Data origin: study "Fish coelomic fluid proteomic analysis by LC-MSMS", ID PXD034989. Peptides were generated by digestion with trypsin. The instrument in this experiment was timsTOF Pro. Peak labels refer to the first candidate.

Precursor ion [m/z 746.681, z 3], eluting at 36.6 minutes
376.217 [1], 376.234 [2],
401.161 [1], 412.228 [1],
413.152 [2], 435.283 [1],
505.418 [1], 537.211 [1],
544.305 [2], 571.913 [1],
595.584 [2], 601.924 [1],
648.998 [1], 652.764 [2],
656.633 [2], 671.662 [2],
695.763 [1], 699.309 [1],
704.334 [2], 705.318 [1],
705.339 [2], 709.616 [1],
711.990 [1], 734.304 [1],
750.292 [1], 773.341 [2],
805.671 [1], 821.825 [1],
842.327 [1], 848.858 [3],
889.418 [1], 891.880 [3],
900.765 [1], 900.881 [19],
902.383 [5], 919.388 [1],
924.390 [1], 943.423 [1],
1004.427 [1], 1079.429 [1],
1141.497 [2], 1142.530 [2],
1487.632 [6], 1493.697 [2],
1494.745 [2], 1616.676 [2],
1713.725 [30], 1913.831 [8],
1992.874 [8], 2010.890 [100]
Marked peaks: {"376.22": "y3", "401.16": "int. SPES", "544.31": "y5", "704.33": "y6", "848.86": "y15-NH3++", "889.42": "y8", "891.88": "y16-H2O++", "900.88": "y16++", "1004.43": "y9", "1141.50": "y10", "1487.63": "y13", "1616.68": "y14", "1713.73": "y15", "1913.83": "y17", "1992.87": "y18-H2O", "2010.89": "y18"}
Ranking:
- NIPLSPESC(+57.02)VHDGQC(+57.02)PATQK 0.99
PTMs: carbamidomethylation on C9 and carbamidomethylation on C15; Calculated mass: 2237.0205 Da; Matched intensity: 79%; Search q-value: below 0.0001; Source protein: Fibroin heavy chain-like (LOC113052805, A0A6P6KL77); Residues: 85-104; Precursor neutral mass: 2237.021 Da; Order taken from the database: N1-I2, S8-V10, G13-Q14, P16-A17, T18-K20